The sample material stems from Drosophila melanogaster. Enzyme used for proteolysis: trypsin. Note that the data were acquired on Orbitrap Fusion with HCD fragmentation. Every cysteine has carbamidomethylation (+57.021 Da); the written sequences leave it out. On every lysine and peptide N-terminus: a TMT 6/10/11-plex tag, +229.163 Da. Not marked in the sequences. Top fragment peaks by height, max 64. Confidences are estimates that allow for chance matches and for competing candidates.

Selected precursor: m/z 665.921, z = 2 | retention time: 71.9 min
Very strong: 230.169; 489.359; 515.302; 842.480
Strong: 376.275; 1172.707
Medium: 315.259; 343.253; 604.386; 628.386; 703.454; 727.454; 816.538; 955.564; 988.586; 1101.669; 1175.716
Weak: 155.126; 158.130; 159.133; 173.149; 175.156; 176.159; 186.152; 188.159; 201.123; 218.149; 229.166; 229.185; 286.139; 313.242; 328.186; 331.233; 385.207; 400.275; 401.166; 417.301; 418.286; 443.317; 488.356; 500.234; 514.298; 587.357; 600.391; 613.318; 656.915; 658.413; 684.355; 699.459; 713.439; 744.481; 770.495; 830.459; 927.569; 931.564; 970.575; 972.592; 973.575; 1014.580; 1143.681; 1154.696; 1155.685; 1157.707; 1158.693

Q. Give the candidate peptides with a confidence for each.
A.
  IGDIVDIK, highly likely

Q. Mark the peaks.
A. y1 376.275, y2 489.359, y3 604.386, y4 703.454, y5 816.538, y6 931.564, y7 988.586, b1 343.253, b2 400.275, b3 515.302, b4 628.386, b5 727.454, b6 842.480, b7 955.564, y3-NH3 587.357, y7-H2O 970.575, a1 315.259, a4 600.391, a5 699.459, a7 927.569, parent-H2O++ 656.915, int. GDI 286.139, int. DIV 328.186, int. GDIV 385.207, intact tag 230.169

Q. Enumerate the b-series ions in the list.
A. b1, b2, b3, b4, b5, b6 and b7.

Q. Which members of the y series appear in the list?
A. y1, y2, y3, y4, y5, y6 and y7.

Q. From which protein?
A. Large ribosomal subunit protein eL21 (RpL21, Q9V9M7), residues 36 to 43 (other genes whose proteins hold it: 1).

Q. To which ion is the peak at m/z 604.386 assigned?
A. Identity of m/z 604.386: y3 - the last 3 residues (DIK), charge 1+.